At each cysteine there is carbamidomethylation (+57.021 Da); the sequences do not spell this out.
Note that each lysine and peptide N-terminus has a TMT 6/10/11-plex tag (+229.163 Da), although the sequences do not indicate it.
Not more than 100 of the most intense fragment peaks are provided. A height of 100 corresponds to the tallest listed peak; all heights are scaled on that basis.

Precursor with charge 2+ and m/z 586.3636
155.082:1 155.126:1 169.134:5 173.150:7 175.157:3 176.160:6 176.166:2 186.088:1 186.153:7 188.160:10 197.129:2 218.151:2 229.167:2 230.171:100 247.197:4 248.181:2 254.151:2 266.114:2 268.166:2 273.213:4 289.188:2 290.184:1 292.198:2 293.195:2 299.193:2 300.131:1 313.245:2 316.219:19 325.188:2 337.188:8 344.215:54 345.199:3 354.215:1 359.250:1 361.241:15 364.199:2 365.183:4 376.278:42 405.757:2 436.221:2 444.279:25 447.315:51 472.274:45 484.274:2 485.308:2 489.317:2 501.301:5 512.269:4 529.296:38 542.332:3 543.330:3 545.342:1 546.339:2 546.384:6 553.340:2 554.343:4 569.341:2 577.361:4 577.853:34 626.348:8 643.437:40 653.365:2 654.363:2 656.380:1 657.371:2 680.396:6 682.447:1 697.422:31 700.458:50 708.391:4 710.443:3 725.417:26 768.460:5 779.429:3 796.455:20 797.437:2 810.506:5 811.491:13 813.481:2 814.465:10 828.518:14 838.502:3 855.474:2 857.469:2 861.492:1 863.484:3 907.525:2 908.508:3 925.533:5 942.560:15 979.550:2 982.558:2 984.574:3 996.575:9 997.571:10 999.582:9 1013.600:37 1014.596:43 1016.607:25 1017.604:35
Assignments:
y1 +K: 376.28
y2 +A: 447.32
y3 +V: 546.38
y4 +P: 643.44
y5 +G: 700.46
y6 +Q: 828.52
b1 +N: 344.22
b2 +Q: 472.27
b3 +G: 529.30
b4 +P: 626.35
b5 +V: 725.42
b6 +A: 796.46
y1-NH3: 359.25
y6-NH3: 811.49
b3-NH3: 512.27
b5-NH3: 708.39
b6-NH3: 779.43
a1: 316.22
a2: 444.28
a3: 501.30
a5: 697.42
a6: 768.46
precursor-H2O(2+): 577.36
precursor-NH3(2+): 577.85
int GP: 155.08
int PV-CO: 169.13
int QG: 186.09
int PV: 197.13
int GPV: 254.15
int PVA: 268.17
int GPVA: 325.19
whole tag: 230.17
Shortlist:
1) NQGPVAK	99%
Monoisotopic mass: 1170.7127 Da | Intensity explained: 64% | Cleavages seen: 6 of 6 | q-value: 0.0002 | Source protein: Microtubule-associated protein 6 (Map6, Q63560) | Protein's organism: Rattus norvegicus | Residues whose order the peaks leave open: none

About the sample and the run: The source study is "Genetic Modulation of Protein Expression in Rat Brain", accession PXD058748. Sample from Rattus norvegicus. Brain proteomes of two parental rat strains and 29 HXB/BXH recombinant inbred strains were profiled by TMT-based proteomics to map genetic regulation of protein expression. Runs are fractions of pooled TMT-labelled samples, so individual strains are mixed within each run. The sample: material: whole brain. Proteolysis was carried out with trypsin. Spectra were recorded on Orbitrap Fusion using HCD fragmentation.